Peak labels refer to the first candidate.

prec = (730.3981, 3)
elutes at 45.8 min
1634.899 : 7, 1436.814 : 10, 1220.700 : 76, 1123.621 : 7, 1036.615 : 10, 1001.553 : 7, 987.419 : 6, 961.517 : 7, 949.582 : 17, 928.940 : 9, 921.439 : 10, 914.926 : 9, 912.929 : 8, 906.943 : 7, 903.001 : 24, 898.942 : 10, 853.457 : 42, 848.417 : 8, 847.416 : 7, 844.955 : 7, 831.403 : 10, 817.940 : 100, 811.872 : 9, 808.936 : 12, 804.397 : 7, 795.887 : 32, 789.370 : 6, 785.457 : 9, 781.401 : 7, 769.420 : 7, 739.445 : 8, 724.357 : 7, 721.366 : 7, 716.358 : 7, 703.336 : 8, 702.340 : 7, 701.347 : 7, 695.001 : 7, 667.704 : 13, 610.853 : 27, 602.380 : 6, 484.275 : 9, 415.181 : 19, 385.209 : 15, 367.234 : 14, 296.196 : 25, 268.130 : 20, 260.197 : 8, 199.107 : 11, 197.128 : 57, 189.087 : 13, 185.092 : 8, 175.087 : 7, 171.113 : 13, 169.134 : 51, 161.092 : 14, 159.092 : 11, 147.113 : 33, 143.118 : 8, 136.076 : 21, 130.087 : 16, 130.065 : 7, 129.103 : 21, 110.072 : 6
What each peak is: 147.113 y1 +K, 260.197 y2 +L, 602.380 y5 +TQL, 739.445 y6 +H, 949.582 y8 +PL, 1036.615 y9 +S, 1220.700 y11 +PS, 610.853 y11^2, 769.420 y14^2 +TSE, 817.940 y15^2 +P, 853.457 y16^2 +A, 903.001 y17^2 +V, 667.704 y19^3 +PV, 189.087 b2 +TS, 385.209 b4 +PV, 484.275 b5 +V, 129.103 y1-H2O, 130.087 y1-NH3, 808.936 y15-H2O^2, 844.955 y16-NH3^2, 268.130 b3-H2O, 161.092 a2, 143.118 internal VA-CO, 169.134 internal PV-CO, 171.113 internal VA, 185.092 internal SP, 197.128 internal PV, 199.107 internal PT, 296.196 internal PVV, 367.234 internal PVVA, 415.181 internal PTSE, 110.072 imm. H
Proposed sequence: TSPVVAPTSEPSSPLHTQLLK (99%)
Modifications: none
Calculated monoisotopic mass: 2188.1739 Da
Intensity explained: 71%
Backbone bonds with an ion: 12 of 20
Precursor neutral mass: 2188.172 Da
Residues the ladder does not order: T1-S2, P3-V4, T8-E10, P11-S12, P14-L15, T17-L19

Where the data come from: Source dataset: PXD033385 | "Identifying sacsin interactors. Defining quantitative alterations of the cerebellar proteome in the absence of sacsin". The study covers Homo sapiens and Mus musculus. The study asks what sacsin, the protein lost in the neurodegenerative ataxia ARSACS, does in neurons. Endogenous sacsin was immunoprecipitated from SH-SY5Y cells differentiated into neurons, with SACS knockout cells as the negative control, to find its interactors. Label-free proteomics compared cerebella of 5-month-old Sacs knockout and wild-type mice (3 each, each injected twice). Peptides were generated by digestion with trypsin. Peptides were fragmented with HCD.